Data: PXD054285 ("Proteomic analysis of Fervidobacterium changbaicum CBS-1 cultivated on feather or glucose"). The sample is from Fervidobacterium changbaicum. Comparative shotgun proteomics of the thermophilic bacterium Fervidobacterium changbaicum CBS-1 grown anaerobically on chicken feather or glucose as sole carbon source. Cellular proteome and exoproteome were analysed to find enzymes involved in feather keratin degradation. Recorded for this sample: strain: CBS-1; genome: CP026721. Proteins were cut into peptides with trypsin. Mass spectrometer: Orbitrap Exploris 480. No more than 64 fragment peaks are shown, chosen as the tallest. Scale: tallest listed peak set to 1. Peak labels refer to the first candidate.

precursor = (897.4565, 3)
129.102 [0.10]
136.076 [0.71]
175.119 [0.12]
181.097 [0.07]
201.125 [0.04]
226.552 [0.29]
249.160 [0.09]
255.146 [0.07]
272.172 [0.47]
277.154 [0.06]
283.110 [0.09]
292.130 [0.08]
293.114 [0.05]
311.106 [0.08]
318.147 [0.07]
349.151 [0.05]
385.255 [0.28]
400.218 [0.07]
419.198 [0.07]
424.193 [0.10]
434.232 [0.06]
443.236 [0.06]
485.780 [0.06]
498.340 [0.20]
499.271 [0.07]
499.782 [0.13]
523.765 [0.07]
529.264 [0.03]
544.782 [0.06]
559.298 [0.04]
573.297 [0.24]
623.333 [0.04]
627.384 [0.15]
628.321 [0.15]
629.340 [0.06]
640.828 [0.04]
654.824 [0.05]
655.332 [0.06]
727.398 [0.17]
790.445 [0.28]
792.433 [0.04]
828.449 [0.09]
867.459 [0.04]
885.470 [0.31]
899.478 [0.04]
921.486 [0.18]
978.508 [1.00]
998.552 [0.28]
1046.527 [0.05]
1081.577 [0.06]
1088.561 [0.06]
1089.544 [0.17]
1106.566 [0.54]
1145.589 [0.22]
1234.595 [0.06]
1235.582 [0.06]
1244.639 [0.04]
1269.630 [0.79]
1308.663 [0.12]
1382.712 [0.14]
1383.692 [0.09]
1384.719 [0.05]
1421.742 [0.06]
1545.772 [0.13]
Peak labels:
978.51 y8
1269.63 y10
136.08 imm Y
1106.57 y9
272.17 y2
885.47 b9
385.26 y3
790.45 y6
998.55 b10
573.30 b11(2+)
1145.59 b11
498.34 y4
921.49 y7
1089.54 y9-NH3
727.40 b7
627.38 y5
1382.71 y11
499.78 b10(2+)
1545.77 y12
175.12 y1
1308.66 b12
424.19 internal IM(ox)Y
129.10 a2
828.45 b8
283.11 internal M(ox)Y-CO
249.16 internal YL-CO
292.13 internal YQ
311.11 internal M(ox)Y
400.22 b4
318.15 internal GIM(ox)
419.20 internal TGIM(ox)
255.15 y2-NH3
1088.56 y9-H2O
434.23 b9-H2O(2+)
277.15 internal YL
443.24 b9(2+)
1421.74 b13
544.78 y9-H2O(2+)
655.33 b12(2+) iso1
349.15 internal YQG
293.11 internal YE
654.82 b12(2+)
867.46 b9-H2O
201.13 internal VT
First choice: VGDKVEVTGIM(ox)YLYQGMYEILPR
Probability correct: 0.99
Calculated monoisotopic mass: 2689.3495 Da; Precursor mass error: -0.7 ppm; Cleavages seen: 17 of 22; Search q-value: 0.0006; From protein: Nucleotide-binding protein (CBS1_07560, A0ABX5QSW8); Residues: 166-188; Taxon: Fervidobacterium changbaicum; Neutral mass: 2689.348 Da